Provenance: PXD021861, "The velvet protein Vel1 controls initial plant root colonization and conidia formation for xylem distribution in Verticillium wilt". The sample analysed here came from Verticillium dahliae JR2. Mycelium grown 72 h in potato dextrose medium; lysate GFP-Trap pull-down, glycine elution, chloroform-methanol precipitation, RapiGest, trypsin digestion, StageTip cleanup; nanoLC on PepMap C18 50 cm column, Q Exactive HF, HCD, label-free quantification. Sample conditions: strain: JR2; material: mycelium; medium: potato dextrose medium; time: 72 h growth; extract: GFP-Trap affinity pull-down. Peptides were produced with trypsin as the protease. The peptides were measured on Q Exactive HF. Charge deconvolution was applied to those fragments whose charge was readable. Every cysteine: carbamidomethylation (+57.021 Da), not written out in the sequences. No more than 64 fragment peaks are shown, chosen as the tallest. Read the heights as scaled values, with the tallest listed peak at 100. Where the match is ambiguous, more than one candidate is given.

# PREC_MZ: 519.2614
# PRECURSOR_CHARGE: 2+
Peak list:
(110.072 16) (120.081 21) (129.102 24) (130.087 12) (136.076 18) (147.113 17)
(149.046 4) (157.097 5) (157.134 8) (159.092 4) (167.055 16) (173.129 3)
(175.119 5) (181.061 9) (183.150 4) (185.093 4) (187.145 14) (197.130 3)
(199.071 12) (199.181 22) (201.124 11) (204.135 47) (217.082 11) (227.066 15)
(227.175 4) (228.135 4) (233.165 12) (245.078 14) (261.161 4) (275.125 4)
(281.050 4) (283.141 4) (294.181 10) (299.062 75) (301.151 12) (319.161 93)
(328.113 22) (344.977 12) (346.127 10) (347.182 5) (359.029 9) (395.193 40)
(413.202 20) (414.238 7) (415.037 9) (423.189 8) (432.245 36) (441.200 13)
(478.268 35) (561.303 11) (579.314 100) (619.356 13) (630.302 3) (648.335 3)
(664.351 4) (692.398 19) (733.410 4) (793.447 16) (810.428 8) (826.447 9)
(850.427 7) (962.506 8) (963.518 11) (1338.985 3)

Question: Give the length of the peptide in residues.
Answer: The peptide is 9 residues long.

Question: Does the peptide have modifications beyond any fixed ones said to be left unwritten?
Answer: Yes, the peptide has deamidation on N7.

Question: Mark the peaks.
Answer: {"y1": 147.113, "y2": 204.135, "y3": 319.161, "y4": 432.245, "y5": 579.314, "y6": 692.398, "y7": 793.447, "b2": 245.078, "b3": 346.127, "y1-18": 129.102, "y1-17": 130.087, "y3-18": 301.151, "y4-18": 414.238, "b2-18": 227.066, "b3-18": 328.113, "b4-18": 441.200, "a2": 217.082, "internal IF-28": 233.165, "internal IF": 261.161, "immonium F": 120.081}

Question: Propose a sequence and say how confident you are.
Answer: {"EDTIFLN[Deamidated]GK": "99%"}

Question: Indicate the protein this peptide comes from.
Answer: Heat shock protein 60 (BJF96_g241, A0AA44WSX1), residues 359 to 367.